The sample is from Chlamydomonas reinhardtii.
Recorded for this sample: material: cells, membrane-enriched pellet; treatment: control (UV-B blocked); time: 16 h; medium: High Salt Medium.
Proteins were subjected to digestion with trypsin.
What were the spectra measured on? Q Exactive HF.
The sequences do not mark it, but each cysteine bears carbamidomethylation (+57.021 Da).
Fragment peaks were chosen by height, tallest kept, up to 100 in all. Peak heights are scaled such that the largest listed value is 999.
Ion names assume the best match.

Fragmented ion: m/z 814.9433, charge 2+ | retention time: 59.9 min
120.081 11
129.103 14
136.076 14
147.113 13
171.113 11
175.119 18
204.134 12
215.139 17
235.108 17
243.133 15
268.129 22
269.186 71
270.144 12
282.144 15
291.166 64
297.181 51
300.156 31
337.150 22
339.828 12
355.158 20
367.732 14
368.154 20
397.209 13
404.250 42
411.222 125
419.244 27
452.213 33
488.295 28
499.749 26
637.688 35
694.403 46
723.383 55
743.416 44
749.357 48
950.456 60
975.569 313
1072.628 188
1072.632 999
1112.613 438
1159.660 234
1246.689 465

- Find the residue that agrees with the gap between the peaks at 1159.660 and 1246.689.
  Gap of 87.029 observed, consistent with residue mass 87.032 for serine (S).

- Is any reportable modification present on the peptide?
  Yes (acetylation on the N-terminus).

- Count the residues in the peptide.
  Peptide length = 15 residues.

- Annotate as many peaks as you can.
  [(175.12, "y1"), (419.24, "y3"), (694.40, "y5"), (975.57, "y8"), (488.30, "y8++"), (1072.63, "y9"), (1159.66, "y10"), (1246.69, "y11"), (282.14, "b3"), (452.21, "b5-H2O"), (270.14, "int. APT"), (120.08, "imm. F")]

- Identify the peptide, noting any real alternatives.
  #1 (+42.01)-AAPTSSPPALFKPFR | 0.99